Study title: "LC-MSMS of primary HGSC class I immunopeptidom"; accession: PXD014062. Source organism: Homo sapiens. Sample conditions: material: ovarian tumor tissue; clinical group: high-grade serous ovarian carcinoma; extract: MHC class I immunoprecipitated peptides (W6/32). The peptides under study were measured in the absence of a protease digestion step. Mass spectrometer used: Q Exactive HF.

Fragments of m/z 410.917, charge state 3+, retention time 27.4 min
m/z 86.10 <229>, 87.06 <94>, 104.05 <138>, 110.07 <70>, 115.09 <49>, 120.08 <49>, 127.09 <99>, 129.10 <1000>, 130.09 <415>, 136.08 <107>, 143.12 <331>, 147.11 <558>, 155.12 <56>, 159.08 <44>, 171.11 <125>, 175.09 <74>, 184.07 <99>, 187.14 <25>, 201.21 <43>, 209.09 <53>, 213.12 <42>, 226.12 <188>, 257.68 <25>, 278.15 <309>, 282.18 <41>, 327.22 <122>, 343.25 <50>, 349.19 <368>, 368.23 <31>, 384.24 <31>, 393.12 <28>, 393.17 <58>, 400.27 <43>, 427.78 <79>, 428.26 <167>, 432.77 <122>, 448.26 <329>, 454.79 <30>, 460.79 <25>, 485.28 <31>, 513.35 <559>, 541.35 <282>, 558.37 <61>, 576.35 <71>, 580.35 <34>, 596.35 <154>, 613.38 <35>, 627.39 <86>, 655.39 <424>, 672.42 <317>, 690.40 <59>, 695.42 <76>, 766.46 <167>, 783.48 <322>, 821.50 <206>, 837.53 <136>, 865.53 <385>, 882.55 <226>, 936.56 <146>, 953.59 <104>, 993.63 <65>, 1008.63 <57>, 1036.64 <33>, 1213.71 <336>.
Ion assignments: y1 147.11, y2 278.15, y3 349.19, y4 448.26, y5 576.35, y6 690.40, y10^2+ 580.35, b2 171.11, b3 327.22, b4 428.26, b5 541.35, b6 655.39, b7 783.48, b8 882.55, b9 953.59, y1-H2O 129.10, y1-NH3 130.09, b7-NH3 766.46, b8-NH3 865.53, b8-H2O^2+ 432.77, b9-NH3 936.56, a2 143.12, a4 400.27, a5 513.35, a6 627.39, int RTLN 485.28, immonium L/I 86.10, immonium N 87.06, immonium M 104.05
Proposed peptide: AVRTLNKVAMK (0.99)
PTMs: none
Calculated monoisotopic mass: 1229.7278 Da
Explained intensity: 72%
Order not fixed by the main ion series: none